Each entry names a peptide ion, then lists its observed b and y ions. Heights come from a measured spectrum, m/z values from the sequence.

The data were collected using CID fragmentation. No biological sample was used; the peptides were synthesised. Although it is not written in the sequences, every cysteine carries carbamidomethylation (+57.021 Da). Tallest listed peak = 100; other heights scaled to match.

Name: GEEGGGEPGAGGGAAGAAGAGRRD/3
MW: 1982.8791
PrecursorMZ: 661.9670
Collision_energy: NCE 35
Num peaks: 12
316.114 1 b3
430.157 1 b5
572.284 4 y14++
607.803 1 y15++
616.221 9 b7
636.314 2 y16++
684.840 100 y17++
749.361 8 y18++
777.872 12 y19++
806.383 15 y20++
834.893 29 y21++
899.415 9 y22++

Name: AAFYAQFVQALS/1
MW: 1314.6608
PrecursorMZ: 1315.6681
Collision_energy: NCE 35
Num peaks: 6
652.309 2 b6
799.377 6 b7
898.446 20 b8
1026.504 15 b9
1097.542 57 b10
1210.625 100 b11

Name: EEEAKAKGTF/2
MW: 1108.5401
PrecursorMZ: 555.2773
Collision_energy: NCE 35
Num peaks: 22
166.086 12 y1
259.092 16 b2
267.134 13 y2
324.155 9 y3
326.195 4 y6++
329.656 3 b6++
361.713 34 y7++
388.135 12 b3
426.235 40 y8++
452.250 29 y4
459.172 10 b4
472.738 38 b9++
490.756 68 y9++
523.287 100 y5
587.267 4 b5
651.382 57 y6
658.304 12 b6
722.420 66 y7
786.399 22 b7
843.421 7 b8
851.462 38 y8
944.468 7 b9

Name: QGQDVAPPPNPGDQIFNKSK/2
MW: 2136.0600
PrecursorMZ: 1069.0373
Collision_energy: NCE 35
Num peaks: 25
476.283 2 y4
599.278 6 b6
623.351 3 y5
672.849 4 y12++
721.375 5 y13++
736.435 2 y6
769.902 100 y14++
805.420 15 y15++
854.954 29 y16++
864.494 29 y7
912.468 2 y17++
976.497 2 y18++
979.521 2 y8
995.984 4 b19++
1004.480 6 b10
1036.542 6 y9
1133.595 18 y10
1247.638 1 y11
1273.581 6 b13
1344.691 3 y12
1441.743 12 y13
1514.723 1 b15
1538.796 66 y14
1609.833 8 y15
1708.902 3 y16

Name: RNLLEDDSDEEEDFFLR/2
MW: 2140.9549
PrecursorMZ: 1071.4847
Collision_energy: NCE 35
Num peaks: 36
384.235 2 b3
435.271 3 y3
497.319 5 b4
582.340 97 y4
600.264 1 y9++
626.362 20 b5
643.780 3 y10++
697.367 20 y5
723.305 1 b12++
741.389 87 b6
758.807 1 y12++
780.818 2 b13++
826.409 17 y6
854.353 1 b14++
856.416 100 b7
927.887 2 b15++
936.413 3 y15++
943.448 4 b8
955.452 18 y7
1058.475 62 b9
1084.495 54 y8
1187.517 13 b10
1199.521 4 y9
1286.554 89 y10
1316.560 13 b11
1401.580 69 y11
1445.603 14 b12
1516.607 15 y12
1560.630 69 b13
1645.650 3 y13
1707.698 4 b14
1758.734 3 y14
1854.766 4 b15
1871.818 3 y15
1967.850 5 b16
1985.861 4 y16

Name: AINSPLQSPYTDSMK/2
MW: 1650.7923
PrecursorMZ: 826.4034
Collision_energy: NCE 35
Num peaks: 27
299.171 5 b3
365.185 7 y3
386.203 11 b4
464.708 2 y8++
480.212 6 y4
483.256 2 b5
581.260 9 y5
596.340 6 b6
633.805 45 y11++
677.321 27 y12++
724.399 30 b7
734.343 59 y13++
744.323 3 y6
790.885 5 y14++
811.431 18 b8
841.376 54 y7
928.408 100 y8
1056.467 20 y9
1071.547 5 b10
1169.551 8 y10
1172.595 4 b11
1266.604 94 y11
1287.622 5 b12
1353.635 22 y12
1374.654 2 b13
1467.678 4 y13
1505.694 5 b14

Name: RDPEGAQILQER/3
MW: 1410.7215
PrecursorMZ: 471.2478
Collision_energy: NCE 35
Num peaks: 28
175.119 3 y1
185.098 2 b3++
216.614 1 y3++
272.135 2 b2
273.156 10 y4++
278.130 1 b5++
304.162 15 y2
313.648 18 b6++
329.698 13 y5++
369.188 3 b3
377.678 24 b7++
393.727 17 y6++
429.246 2 y7++
432.220 44 y3
434.220 100 b8++
457.756 3 y8++
490.762 38 b9++
498.231 5 b4
545.304 70 y4
555.252 34 b5
570.804 1 y10++
619.312 10 b11++
626.289 15 b6
628.318 2 y11++
658.388 31 y5
754.348 26 b7
786.447 5 y6
867.432 9 b8

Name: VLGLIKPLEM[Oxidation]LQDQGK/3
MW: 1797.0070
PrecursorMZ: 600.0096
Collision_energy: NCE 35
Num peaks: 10
213.160 4 b2
270.181 2 b3
383.265 3 b4
496.349 2 b5
575.278 1 y5
651.840 5 y11++
708.382 21 y12++
764.924 3 y13++
793.435 100 y14++
849.977 4 y15++

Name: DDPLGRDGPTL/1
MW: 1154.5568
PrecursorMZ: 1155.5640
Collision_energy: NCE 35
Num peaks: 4
654.321 1 b6
769.348 4 b7
925.510 100 y9
1040.537 20 y10

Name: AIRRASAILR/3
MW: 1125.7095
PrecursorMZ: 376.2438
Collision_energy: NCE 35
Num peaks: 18
175.119 42 y1
185.128 7 b2
201.147 3 y3++
249.169 32 b4++
284.688 8 b5++
288.203 40 y2
328.204 7 b6++
341.230 10 b3
363.722 22 b7++
393.751 18 y7++
401.287 53 y3
420.264 100 b8++
472.324 45 y4
476.806 68 b9++
497.331 2 b4
559.356 28 y5
630.393 18 y6
839.521 2 b8

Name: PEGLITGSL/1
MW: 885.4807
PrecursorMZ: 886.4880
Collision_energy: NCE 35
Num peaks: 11
284.124 37 b3
377.203 8 y4
397.208 72 b4
490.287 19 y5
510.292 100 b5
603.371 3 y6
611.340 57 b6
660.393 11 y7
668.361 29 b7
755.393 62 b8
789.435 3 y8

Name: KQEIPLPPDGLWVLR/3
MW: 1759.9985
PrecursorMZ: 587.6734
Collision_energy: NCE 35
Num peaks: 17
298.674 2 b5++
355.216 1 b6++
387.271 2 y3
403.742 7 b7++
499.287 4 b4
526.798 100 y9++
573.351 4 y4
594.835 1 b11++
631.866 3 y11++
687.874 2 b12++
688.408 2 y12++
709.424 47 b6
737.409 2 b13++
793.951 2 b14++
816.959 3 y14++
955.536 10 y8
1052.589 2 y9

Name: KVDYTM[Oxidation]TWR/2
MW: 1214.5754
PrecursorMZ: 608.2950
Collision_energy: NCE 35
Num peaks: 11
228.171 6 b2
343.198 19 b3
361.198 6 y2
462.246 6 y3
506.261 6 b4
544.247 3 y8++
710.329 26 y5
873.392 58 y6
988.419 100 y7
1041.471 6 b8
1087.488 65 y8

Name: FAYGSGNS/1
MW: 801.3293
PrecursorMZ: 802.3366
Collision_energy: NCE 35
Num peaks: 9
364.146 4 y4
382.176 2 b3
421.168 16 y5
439.198 3 b4
526.230 13 b5
583.251 11 b6
584.231 100 y6
655.268 3 y7
697.294 29 b7